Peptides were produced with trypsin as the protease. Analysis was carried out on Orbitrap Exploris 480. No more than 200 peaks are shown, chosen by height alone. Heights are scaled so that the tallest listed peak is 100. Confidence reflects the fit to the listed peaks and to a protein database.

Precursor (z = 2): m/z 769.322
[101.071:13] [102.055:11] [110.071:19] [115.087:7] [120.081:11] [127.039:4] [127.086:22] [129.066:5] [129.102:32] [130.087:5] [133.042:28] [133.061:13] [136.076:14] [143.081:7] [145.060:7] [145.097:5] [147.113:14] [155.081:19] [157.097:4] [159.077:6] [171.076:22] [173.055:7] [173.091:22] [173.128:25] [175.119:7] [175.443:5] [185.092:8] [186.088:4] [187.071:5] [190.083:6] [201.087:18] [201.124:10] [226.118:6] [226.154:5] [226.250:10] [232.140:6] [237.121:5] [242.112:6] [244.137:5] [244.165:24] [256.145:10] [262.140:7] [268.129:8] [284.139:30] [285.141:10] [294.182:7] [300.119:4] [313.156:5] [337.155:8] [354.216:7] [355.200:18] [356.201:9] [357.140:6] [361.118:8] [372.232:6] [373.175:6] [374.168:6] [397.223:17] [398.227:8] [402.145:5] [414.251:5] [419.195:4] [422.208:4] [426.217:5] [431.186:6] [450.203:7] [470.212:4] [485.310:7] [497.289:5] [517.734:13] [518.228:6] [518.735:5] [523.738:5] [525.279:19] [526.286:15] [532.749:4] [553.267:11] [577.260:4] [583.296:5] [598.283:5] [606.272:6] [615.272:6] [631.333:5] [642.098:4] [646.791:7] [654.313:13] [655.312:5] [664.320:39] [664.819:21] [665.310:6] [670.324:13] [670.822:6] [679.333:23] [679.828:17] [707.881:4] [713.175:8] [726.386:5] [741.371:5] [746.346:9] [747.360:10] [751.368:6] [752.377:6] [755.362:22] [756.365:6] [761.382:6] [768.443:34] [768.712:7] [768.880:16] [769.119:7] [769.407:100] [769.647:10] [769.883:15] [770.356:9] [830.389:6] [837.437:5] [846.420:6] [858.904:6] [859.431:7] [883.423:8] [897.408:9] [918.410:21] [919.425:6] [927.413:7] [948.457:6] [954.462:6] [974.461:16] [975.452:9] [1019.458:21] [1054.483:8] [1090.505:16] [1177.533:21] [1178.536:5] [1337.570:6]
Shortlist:
- AEC[Carbamidomethyl]SATYTTYQDK - 0.90
PTMs: carbamidomethylation on C3
Calculated monoisotopic mass: 1536.6402 Da
Intensity explained: 23%
Backbone bonds with an ion: 10 of 12
Precursor neutral mass: 1536.629 Da
Order not shown by the fragments: A1-E2, Y10-Q11
Assigned peaks: y1-18 at 129.10; imm C(cam) at 133.04; y6 at 755.36; a2 at 173.09; y10 at 1177.53; y8 at 1019.46; y7 at 918.41; b2 at 201.09; y9 at 1090.51; y1 at 147.11; imm Y at 136.08; y5 at 654.31; imm Q at 101.07; imm E at 102.06; y4 at 553.27; b3 at 361.12; y2 at 262.14; y3-17 at 373.18; y11 at 1337.57; y6 iso1 at 756.37; y10 iso1 at 1178.54; y1-17 at 130.09; y5 iso1 at 655.31